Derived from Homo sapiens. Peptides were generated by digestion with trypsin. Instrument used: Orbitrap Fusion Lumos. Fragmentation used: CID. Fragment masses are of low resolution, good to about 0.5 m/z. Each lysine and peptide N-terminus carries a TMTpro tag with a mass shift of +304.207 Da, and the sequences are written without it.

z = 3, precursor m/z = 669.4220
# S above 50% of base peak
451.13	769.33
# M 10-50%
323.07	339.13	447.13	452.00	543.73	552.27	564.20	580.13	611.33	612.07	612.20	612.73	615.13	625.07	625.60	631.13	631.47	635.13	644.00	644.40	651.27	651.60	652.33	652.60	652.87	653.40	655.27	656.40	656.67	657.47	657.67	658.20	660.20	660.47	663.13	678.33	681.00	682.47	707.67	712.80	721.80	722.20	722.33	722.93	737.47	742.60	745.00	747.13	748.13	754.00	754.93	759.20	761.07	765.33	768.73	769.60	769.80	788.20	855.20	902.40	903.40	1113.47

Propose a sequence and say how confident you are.
LLITGTPLQNSLK - firm

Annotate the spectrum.
- y5 2+, 447.13
- y1, 451.13
- y1 iso1, 452.00
- y7 2+, 552.27
- y2, 564.20
- y9 2+, 631.13
- b3, 644.40
- y3, 651.27
- b10 2+, 678.33
- b11-H2O 2+, 712.80
- b11 2+, 721.80
- y4, 765.33
- b12-H2O 2+, 769.33
- b6, 903.40
- b8, 1113.47

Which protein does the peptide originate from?
Chromodomain-helicase-DNA-binding protein 1 (CHD1, O14646), residues 639 to 651; the same sequence is also encoded elsewhere (other genes: 1).

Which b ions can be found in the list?
b3, b6, b8, b10 and b11.